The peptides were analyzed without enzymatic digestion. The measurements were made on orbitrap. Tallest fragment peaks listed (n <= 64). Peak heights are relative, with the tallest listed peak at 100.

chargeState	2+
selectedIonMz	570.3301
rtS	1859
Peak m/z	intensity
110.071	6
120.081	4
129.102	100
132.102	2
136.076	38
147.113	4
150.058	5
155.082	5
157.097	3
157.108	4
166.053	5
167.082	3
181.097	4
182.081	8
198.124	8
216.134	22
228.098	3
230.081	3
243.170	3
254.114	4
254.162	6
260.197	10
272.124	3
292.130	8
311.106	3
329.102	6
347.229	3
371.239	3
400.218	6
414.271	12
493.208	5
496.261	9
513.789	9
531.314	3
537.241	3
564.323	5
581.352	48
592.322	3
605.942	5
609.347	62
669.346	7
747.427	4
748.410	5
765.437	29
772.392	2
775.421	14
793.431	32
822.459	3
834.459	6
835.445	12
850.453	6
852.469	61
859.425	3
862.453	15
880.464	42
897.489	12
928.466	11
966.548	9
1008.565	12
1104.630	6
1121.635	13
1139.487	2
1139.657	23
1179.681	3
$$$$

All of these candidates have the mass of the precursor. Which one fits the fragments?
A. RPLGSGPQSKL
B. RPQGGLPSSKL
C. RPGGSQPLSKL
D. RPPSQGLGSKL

Answer B: RPQGGLPSSKL. Matched b and y ions stand at 7 for A, 10 for B, 7 for C and 7 for D.

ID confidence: very strong, 99%
Peak labels: 609.35 b(6), 852.47 a(9), 581.35 a(6), 880.46 b(9), 793.43 b(8), 765.44 a(8), 1139.66 precursor, 862.45 b(9)-H2O, 775.42 b(8)-H2O, 1008.57 b(10), 260.20 y(2), 496.26 b(5), 400.22 PSSK internal, 254.16 b(2), 254.11 PSS-H2O internal, 531.31 y(5), 243.17 y(2)-NH3, 347.23 y(3), 592.32 b(6)-NH3, 272.12 PSS internal, 132.10 y(1)